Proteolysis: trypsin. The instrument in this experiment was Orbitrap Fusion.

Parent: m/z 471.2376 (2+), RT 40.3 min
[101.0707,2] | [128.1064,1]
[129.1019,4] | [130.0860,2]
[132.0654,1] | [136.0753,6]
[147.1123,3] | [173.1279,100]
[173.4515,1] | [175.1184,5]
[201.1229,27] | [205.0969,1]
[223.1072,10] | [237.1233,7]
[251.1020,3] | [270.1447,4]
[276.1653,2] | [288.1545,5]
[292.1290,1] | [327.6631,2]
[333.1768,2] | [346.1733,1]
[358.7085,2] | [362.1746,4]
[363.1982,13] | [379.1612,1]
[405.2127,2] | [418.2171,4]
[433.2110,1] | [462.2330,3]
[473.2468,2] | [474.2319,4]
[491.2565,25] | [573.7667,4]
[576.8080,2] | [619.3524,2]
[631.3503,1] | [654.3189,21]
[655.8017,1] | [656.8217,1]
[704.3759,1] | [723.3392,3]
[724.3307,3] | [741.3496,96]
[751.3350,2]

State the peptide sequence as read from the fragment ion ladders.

Precursor m/z = 471.2376, charge = 2+, neutral mass = 940.461 Da.

The y ladder begins at 19.018 (water plus a proton) and is read from the C-terminus:
y1 175.1184: +156.1006 = R
y2 276.1653: +101.0469 = T
y3 363.1982: +87.0329 = S
y4 491.2565: +128.0583 = Q
y5 654.3189: +163.0624 = Y
y6 741.3496: +87.0307 = S
MH+ exceeds the last y ion by 200.12, corresponding to a mass that would fit L/I + S, or T + V

Reading from the N-terminal end, the b series starts at a proton (1.007):
b2 201.1229: +200.1156 = a mass that would fit L/I + S, or T + V
b3 288.1545: +87.0316 = S

From these steps alone: [200.1156]SYQSTR.

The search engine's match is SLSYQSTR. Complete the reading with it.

The gap of 200.1156 is SL, calculated 200.116.
Calculated mass 940.461 Da; observed 940.461 Da.

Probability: 99%
Matched peaks:
| m/z | ion |
|---|---|
| 101.0707 | Q immonium |
| 136.0753 | Y immonium |
| 173.1279 | a2 |
| 175.1184 | y1 |
| 201.1229 | b2 |
| 223.1072 | internal SY-CO |
| 237.1233 | y4-H2O^2 |
| 251.1020 | internal SY |
| 270.1447 | b3-H2O |
| 276.1653 | y2 |
| 288.1545 | b3 |
| 292.1290 | internal YQ |
| 327.6631 | y5^2 |
| 346.1733 | y3-NH3 |
| 362.1746 | y6-H2O^2 |
| 363.1982 | y3 |
| 379.1612 | internal SYQ |
| 433.2110 | b4-H2O |
| 462.2330 | precursor-H2O^2 |
| 473.2468 | y4-H2O |
| 474.2319 | y4-NH3 |
| 491.2565 | y4 |
| 654.3189 | y5 |
| 723.3392 | y6-H2O |
| 724.3307 | y6-NH3 |
| 741.3496 | y6 |